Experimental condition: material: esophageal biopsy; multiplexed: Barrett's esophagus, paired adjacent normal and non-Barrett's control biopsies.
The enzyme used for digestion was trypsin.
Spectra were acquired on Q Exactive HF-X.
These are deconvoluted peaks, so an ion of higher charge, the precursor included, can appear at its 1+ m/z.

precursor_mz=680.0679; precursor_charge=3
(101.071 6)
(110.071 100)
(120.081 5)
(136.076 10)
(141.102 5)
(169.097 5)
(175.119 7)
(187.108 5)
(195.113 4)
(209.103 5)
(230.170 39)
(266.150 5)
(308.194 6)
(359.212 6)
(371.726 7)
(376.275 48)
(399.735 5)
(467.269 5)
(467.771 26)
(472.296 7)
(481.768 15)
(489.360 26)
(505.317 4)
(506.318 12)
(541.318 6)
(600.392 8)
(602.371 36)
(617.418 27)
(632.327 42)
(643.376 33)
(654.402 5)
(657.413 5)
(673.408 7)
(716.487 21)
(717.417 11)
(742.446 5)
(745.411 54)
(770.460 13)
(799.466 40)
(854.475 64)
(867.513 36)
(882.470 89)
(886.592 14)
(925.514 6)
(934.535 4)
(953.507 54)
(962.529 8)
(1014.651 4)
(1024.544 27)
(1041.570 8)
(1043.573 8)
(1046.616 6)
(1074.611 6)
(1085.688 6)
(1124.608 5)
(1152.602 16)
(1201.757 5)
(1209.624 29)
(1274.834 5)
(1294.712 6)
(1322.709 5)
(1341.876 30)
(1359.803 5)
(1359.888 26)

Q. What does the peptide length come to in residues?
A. Number of residues: 14.

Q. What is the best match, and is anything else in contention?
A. (tmt)-ELC(cam)LHAAQGLVQLK(tmt)
Probability: 99%
Alternative assignments: none in contention

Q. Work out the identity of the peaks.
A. 110.07: imm(H) | 882.47: b5 | 854.48: a5 | 745.41: b4 | 953.51: b6 | 376.28: y1 | 632.33: b3 | 230.17: cleaved tag | 1209.62: b9 | 617.42: y3 | 1024.54: b7 | 489.36: y2 | 716.49: y4 | 1152.60: b8 | 886.59: y6 | 717.42: a4 | 600.39: y3-NH3 | 472.30: b2 | 1294.71: a10 | 1085.69: y8 | 359.21: b1 | 925.51: a6 | 101.07: imm(Q) | 209.10: int HA | 1322.71: b10 | 1124.61: a8 | 1014.65: y7

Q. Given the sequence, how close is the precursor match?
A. Calculation gives m/z 680.0676, hence an error of +0.4 ppm.